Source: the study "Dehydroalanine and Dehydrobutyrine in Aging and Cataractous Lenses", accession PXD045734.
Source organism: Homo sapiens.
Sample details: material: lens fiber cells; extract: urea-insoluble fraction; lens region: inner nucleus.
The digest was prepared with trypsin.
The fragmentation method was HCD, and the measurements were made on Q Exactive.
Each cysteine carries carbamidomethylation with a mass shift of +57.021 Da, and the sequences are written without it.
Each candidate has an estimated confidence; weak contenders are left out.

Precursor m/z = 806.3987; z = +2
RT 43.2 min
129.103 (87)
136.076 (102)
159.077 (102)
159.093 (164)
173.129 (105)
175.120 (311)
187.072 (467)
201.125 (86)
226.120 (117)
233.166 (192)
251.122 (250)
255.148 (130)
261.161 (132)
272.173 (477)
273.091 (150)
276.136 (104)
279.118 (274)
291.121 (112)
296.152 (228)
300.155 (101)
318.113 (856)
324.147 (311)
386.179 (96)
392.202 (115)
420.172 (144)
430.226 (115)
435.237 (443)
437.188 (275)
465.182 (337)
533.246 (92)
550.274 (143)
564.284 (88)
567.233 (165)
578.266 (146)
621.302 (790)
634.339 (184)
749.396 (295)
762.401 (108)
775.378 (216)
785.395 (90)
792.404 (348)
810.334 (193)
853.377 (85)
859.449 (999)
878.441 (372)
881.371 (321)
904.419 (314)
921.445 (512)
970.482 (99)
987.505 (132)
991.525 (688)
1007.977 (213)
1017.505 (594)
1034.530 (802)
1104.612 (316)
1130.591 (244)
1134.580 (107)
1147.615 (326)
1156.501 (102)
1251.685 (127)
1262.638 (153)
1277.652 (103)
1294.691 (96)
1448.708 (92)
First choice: GEMFILEK[Carbamyl]GEYPR
Reliability: 90%
Modified residues: carbamylation on K8 | Error: +4.1 ppm | Intensity explained: 57% | Bond coverage: 11 of 12 | Protein match: Beta-crystallin B1 (CRYBB1, P53674) | Organism: Homo sapiens | Neutral mass: 1610.783 Da | Residues the ladder does not order: G1-E2
Annotated peaks: b3 = 318.113; y8 = 1034.530; y5 = 621.302; y8-NH3 = 1017.505; y7 = 921.445; y2 = 272.173; b2 = 187.072; y3 = 435.237; y6 = 792.404; b4 = 465.182; y9 = 1147.615; y7-NH3 = 904.419; y1 = 175.120; a4 = 437.188; MF internal = 279.118; MF-CO internal = 251.122; y9-NH3 = 1130.591; y6-NH3 = 775.378; FI-CO internal = 233.166; b5 = 578.266; a5 = 550.274; FI internal = 261.161; y2-NH3 = 255.148; MFI internal = 392.202; y10-NH3 = 1277.652; a2 = 159.077; Y immonium = 136.076; y10 = 1294.691; y4 = 564.284